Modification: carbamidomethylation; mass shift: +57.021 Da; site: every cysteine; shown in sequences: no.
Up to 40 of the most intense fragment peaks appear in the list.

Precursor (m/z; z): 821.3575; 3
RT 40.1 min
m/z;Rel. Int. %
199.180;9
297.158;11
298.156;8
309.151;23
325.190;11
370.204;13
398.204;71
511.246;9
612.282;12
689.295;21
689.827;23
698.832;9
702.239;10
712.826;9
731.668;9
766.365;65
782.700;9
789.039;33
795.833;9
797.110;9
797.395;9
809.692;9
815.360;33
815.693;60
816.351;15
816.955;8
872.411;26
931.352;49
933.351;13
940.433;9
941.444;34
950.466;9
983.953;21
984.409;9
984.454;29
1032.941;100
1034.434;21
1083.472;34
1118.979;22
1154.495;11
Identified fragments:
- y8, 940.433
- y10(2+) +PW, 612.282
- y14(2+), 766.365
- y16(2+) +PD, 872.411
- y18(2+) +GS(+79.97), 984.409
- y19(2+) +P, 1032.941
- y20(2+) +T, 1083.472
- y21(2+) +A, 1118.979
- y22(2+) +A, 1154.495
- b4, 297.158
- b5 +T, 398.204
- b10, 931.352
- y19-H3PO4(2+), 983.953
- prec-H2O(3+), 815.360
- prec-NH3(3+), 815.693
- y19-H3PO4(2+) M+1, 984.454
Proposed peptides: {"GPAATPGS(+79.97)PDPGPGPWGEEHLAER": "90%"}
Chemical formula: C104H153N30O38P
Mass error: -7.8 ppm
Share of listed intensity explained: 63%
Source protein: OTU domain-containing protein 1 (OTUD1, Q5VV17)
Measured neutral mass: 2461.051 Da

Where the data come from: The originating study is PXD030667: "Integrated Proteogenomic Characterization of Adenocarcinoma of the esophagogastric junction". The sample was obtained from Homo sapiens. Protease for the digest: trypsin. The instrument was autoflex.